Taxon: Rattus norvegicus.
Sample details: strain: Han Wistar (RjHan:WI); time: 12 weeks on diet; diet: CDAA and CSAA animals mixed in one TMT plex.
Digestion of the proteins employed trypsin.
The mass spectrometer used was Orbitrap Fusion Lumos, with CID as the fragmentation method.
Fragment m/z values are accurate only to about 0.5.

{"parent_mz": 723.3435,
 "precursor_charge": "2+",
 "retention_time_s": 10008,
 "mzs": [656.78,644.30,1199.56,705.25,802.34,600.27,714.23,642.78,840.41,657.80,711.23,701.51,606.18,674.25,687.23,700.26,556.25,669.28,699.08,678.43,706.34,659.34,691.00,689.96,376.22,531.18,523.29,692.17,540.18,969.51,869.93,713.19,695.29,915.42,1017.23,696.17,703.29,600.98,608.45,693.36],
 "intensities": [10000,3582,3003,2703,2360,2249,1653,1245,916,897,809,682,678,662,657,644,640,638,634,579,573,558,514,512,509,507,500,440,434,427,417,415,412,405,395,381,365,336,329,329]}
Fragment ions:
mz,ion
531.18,b3
606.18,y5
644.30,b4
687.23,y6-H2O
705.25,y6
706.34,y6 isotope
714.23,precursor-H2O²⁺
802.34,y7
840.41,b6
915.42,y8
969.51,b7
1199.56,b9
Interpretation: [TMT6plex]-DGELPVEDDID - 99%
Mods: a TMT 6/10/11-plex tag on the N-terminus; Molecular formula: C58[13C]4H97N12[15N]O26; Precursor error: -3.3 ppm; Bond coverage: 6 of 10; Neutral mass: 1444.672 Da; Termini: one end was not made by the enzyme; Order taken from the database: D1-E3, I10-D11